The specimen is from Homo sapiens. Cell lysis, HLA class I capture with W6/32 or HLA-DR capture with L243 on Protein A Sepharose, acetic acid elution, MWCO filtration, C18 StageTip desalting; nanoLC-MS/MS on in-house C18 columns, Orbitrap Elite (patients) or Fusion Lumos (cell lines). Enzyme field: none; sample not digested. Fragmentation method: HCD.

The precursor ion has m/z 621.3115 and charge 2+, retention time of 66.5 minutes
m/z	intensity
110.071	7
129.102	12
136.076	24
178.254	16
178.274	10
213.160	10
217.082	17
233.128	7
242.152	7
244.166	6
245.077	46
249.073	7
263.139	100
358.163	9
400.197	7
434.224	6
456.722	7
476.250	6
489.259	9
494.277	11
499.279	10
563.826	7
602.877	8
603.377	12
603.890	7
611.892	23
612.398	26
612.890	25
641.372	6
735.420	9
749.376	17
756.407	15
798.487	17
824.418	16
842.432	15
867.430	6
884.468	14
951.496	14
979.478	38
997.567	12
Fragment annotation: 263.139 = y_2, 400.197 = y_3, 641.372 = y_5, 756.407 = y_6, 884.468 = y_7, 499.279 = y_8(2+), 245.077 = b_2, 358.163 = b_3, 842.432 = b_7, 979.478 = b_8, 867.430 = y_7-17, 434.224 = y_7-17(2+), 824.418 = b_7-18, 217.082 = a_2, 951.496 = a_8, 242.152 = int. LQ, 494.277 = int. DKIH, 110.071 = immonium H
Assignment: DELQDKIHPF (99%)
PTMs: none | Calculated mass: 1240.6088 Da | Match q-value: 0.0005 | Protein: Beta-casein (CSN2, P02666) | Protein positions: 58-67 | Precursor neutral mass: 1240.608 Da